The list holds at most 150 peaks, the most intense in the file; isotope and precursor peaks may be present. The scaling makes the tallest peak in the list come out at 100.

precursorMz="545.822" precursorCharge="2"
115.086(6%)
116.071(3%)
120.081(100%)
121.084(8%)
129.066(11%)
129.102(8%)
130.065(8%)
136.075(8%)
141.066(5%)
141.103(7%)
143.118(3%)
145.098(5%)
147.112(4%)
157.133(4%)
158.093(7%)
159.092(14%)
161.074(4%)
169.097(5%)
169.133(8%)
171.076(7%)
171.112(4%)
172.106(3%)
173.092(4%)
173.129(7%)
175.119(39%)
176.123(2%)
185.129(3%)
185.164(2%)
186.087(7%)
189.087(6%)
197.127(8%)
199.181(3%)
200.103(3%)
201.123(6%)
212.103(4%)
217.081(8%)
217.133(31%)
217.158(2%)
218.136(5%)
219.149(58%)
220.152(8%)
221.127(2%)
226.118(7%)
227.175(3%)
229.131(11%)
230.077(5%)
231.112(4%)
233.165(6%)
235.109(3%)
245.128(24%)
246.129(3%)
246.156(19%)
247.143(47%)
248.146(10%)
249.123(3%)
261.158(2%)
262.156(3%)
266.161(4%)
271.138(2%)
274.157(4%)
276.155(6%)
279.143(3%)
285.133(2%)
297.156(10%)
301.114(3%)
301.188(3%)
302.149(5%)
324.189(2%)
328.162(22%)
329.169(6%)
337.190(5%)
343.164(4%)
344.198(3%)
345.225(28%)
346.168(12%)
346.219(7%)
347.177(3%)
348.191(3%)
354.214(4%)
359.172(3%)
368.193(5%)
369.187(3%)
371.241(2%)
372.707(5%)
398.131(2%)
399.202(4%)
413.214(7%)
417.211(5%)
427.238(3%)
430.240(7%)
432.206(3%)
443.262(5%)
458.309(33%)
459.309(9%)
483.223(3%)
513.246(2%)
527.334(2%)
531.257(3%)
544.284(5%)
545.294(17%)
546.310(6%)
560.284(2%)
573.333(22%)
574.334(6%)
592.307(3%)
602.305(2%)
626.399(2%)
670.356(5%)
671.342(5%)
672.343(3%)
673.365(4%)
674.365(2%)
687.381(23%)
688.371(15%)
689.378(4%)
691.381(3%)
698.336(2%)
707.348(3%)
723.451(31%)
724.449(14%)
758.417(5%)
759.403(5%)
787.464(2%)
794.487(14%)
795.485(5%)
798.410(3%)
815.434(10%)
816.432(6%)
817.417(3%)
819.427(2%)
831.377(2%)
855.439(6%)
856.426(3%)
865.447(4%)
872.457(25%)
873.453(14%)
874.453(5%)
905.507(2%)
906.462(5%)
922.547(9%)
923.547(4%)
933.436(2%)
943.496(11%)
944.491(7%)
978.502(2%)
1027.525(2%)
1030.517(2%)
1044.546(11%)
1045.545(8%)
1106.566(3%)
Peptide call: APQAPVGVPVR
P(correct): 0.45
Annotated peaks: {"175.119": "y1", "371.241": "y3", "527.334": "y5", "626.399": "y6", "723.451": "y7", "794.487": "y8", "922.547": "y9", "169.097": "b2", "297.156": "b3", "368.193": "b4", "158.093": "y1-NH3", "354.214": "y3-NH3", "279.143": "b3-H2O", "141.103": "a2", "176.123": "y1 M+1", "724.449": "y7 M+1", "795.485": "y8 M+1", "923.547": "y9 M+1"}

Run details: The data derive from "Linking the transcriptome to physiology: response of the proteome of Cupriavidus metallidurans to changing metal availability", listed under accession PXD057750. Sample: Cupriavidus metallidurans CH34. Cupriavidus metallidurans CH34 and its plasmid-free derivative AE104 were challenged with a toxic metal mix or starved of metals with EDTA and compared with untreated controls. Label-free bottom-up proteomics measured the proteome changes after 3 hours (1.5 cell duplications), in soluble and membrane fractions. Experimental condition: medium: Tris-buffered mineral salt medium with sodium gluconate. Peptides were produced with trypsin as the protease. Acquisition: HCD on Orbitrap Exploris 480.